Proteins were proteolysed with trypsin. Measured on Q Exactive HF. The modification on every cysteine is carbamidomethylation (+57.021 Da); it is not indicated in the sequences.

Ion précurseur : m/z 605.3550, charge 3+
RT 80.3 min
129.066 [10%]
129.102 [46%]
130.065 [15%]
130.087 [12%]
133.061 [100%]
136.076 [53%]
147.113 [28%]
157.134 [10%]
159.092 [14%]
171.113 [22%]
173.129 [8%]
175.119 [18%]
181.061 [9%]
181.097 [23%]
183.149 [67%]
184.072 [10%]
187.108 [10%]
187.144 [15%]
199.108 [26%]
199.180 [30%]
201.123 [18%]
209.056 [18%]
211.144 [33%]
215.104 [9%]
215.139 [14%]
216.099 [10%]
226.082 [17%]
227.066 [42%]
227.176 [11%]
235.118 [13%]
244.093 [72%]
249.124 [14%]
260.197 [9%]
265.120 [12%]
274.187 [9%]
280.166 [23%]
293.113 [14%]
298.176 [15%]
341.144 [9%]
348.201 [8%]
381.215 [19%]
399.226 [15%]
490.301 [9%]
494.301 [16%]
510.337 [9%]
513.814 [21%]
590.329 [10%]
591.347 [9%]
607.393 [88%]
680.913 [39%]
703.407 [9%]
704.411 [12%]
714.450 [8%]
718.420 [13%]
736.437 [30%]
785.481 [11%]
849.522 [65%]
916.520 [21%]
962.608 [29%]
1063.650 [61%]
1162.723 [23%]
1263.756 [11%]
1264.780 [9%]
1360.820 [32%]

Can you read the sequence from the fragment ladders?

The precursor appears at m/z 605.3550 with charge 3+; its neutral mass is 1813.043 Da.

Beginning at water plus a proton (19.018), read the y ions from the C-terminus:
y1 147.113: +128.095 = K
y2 260.197: +113.084 = L/I
y4 510.337: +250.140 = possibly H + L/I
y5 607.393: +97.056 = P
y6 736.437: +129.044 = E
y7 849.522: +113.085 = L/I
y8 962.608: +113.086 = L/I
y9 1063.650: +101.042 = T
y10 1162.723: +99.073 = V
y11 1263.756: +101.033 = T
y12 1360.820: +97.064 = P
Last y -> MH+ (whole peptide): 453.23 = residues left unassigned

Series: b; read from: N-terminus; start: a proton (1.007):
b2 244.093: +243.086 = possibly D + Q, or E + N, or G + W
b3 341.144: +97.051 = P

From b 341.144, y 1360.820 and the neutral mass: 113.09 = L/I

Sequence with mass gaps: [243.086 Da]PLPTVTLLEP[250.140 Da]LK. L = Leu or Ile.

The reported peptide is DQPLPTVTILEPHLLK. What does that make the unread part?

- DQ: calculated 243.086, observed 243.086
- HL: calculated 250.143, observed 250.140
Calculated mass 1813.035 Da; observed 1813.043 Da.

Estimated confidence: near certain
What each peak is: y1-H2O at 129.102 | y1-NH3 at 130.087 | y1 at 147.113 | int. PT-CO at 171.113 | int. TV-CO at 173.129 | int. PT-H2O at 181.097 | int. PL-CO at 183.149 | y3++ at 187.144 | int. PT at 199.108 | int. IL-CO at 199.180 | int. TV at 201.123 | int. PL at 211.144 | int. TI at 215.139 | a2 at 216.099 | b2-H2O at 226.082 | b2-NH3 at 227.066 | int. IL at 227.176 | int. PH at 235.118 | b2 at 244.093 | y2 at 260.197 | int. PTV-H2O at 280.166 | int. PTV at 298.176 | b3 at 341.144 | int. PHL at 348.201 | int. PTVT at 399.226 | y4 at 510.337 | y5 at 607.393 | y12++ at 680.913 | y6-H2O at 718.420 | y6 at 736.437 | y7 at 849.522 | y8 at 962.608 | y9 at 1063.650 | y10 at 1162.723 | y11 at 1263.756 | y12 at 1360.820